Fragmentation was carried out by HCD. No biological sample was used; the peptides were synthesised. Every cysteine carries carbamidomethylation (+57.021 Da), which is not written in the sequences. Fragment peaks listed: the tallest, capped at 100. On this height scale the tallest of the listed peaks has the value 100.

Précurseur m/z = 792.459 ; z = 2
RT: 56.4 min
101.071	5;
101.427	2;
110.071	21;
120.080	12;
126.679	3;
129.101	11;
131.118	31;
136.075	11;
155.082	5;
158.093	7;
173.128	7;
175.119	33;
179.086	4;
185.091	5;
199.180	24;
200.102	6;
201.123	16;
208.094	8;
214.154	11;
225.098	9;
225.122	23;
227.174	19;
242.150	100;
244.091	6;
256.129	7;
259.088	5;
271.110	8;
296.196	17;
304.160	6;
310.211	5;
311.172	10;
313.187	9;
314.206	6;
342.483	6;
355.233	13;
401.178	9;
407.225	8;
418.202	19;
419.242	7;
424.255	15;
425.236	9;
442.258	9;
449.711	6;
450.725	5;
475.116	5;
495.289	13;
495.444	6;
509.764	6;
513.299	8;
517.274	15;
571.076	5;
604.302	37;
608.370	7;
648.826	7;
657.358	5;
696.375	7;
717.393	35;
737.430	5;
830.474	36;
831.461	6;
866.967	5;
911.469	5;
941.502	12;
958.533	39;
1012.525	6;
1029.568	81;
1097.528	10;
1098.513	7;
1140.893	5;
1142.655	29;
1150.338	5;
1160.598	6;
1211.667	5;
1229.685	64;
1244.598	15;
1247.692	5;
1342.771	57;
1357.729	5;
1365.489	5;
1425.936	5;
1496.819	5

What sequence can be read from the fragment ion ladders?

The precursor is at m/z 792.459, its charge is 2+, and its neutral mass is 1582.903 Da.

y ladder (C-terminus first), start = water + proton (19.018):
y1 175.119: +156.101 = R
y2 304.160: +129.041 = E
y3 418.202: +114.042 = N
y4 517.274: +99.072 = V
y5 604.302: +87.028 = S
y6 717.393: +113.091 = L/I
y7 830.474: +113.081 = L/I
y8 958.533: +128.059 = Q
y9 1029.568: +71.035 = A
y10 1142.655: +113.087 = L/I
y11 1229.685: +87.030 = S
y12 1342.771: +113.086 = L/I
Last y ion to whole peptide (MH+): 241.14 = a gap that may be L/I + Q (this step gives no order)

The b-ion series, read from the N-terminus, with a start of 1.007 (one proton):
b2 242.150: +241.143 = a gap that may be L/I + Q (this step gives no order)
b3 355.233: +113.083 = L/I
b4 442.258: +87.025 = S

From these steps alone: [gap 241.143]LSLAQLLSVNER. L = Leu or Ile.

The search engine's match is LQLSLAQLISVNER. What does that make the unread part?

LQ weighs 241.143, for the gap of 241.143.
Calculated mass 1582.904 Da; observed 1582.903 Da.

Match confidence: very high, 99%
Fragment ions: 175.119 is y1, 304.160 is y2, 418.202 is y3, 517.274 is y4, 604.302 is y5, 717.393 is y6, 830.474 is y7, 958.533 is y8, 1029.568 is y9, 1142.655 is y10, 1229.685 is y11, 1342.771 is y12, 242.150 is b2, 355.233 is b3, 442.258 is b4, 158.093 is y1-NH3, 401.178 is y3-NH3, 407.225 is y7-NH3++, 941.502 is y8-NH3, 1211.667 is y11-H2O, 225.122 is b2-NH3, 424.255 is b4-H2O, 425.236 is b4-NH3, 608.370 is b6-H2O, 737.430 is b7-NH3, 214.154 is a2, 173.128 is internal-LS-CO, 199.180 is internal-LI-CO, 200.102 is internal-AQ, 201.123 is internal-LS, 227.174 is internal-LI, 244.091 is internal-NE, 296.196 is internal-LSL-H2O, 313.187 is internal-LAQ, 314.206 is internal-LSL, 101.071 is imm Q